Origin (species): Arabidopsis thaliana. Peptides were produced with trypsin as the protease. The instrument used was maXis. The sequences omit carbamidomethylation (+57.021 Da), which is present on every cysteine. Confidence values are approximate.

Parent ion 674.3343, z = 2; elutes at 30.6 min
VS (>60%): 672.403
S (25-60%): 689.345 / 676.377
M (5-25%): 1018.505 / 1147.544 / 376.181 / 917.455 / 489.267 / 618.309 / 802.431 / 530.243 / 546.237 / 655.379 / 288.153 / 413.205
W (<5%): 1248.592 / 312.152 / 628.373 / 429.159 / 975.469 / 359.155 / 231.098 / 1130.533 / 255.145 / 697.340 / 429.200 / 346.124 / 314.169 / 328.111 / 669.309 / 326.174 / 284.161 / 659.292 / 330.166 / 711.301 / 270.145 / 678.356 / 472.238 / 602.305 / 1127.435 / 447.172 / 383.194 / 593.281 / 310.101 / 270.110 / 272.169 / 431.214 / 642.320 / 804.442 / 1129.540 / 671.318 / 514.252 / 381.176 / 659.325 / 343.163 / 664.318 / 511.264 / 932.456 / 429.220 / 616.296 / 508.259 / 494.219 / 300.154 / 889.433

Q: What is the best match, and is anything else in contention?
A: VTETDIAEINDK
Estimated probability: 99%

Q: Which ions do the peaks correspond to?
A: y(3) = 376.18; y(4) = 489.27; y(5) = 618.31; y(6) = 689.35; y(7) = 802.43; y(8) = 917.46; y(9) = 1018.51; y(10) = 1147.54; y(11) = 1248.59; b(3) = 330.17; b(4) = 431.21; b(5) = 546.24; b(6) = 659.33; y(3)-NH3 = 359.16; y(4)-NH3 = 472.24; y(10)-H2O = 1129.54; y(10)-NH3 = 1130.53; y(11)-NH3²⁺ = 616.30; b(3)-H2O = 312.15; b(4)-H2O = 413.21; internal-DIA = 300.15; internal-IAE = 314.17; internal-ETD-H2O = 328.11; internal-IND = 343.16; internal-ETD = 346.12; internal-DIAE = 429.20; internal-TETD = 447.17

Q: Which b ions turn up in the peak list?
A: b3, b4, b5 and b6.

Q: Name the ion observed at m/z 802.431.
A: m/z 802.431 = y(7); the last 7 residues (IAEINDK), charge 1+.

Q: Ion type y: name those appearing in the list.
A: y3, y4, y5, y6, y7, y8, y9, y10 and y11.

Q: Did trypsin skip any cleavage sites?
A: Missed sites: 0.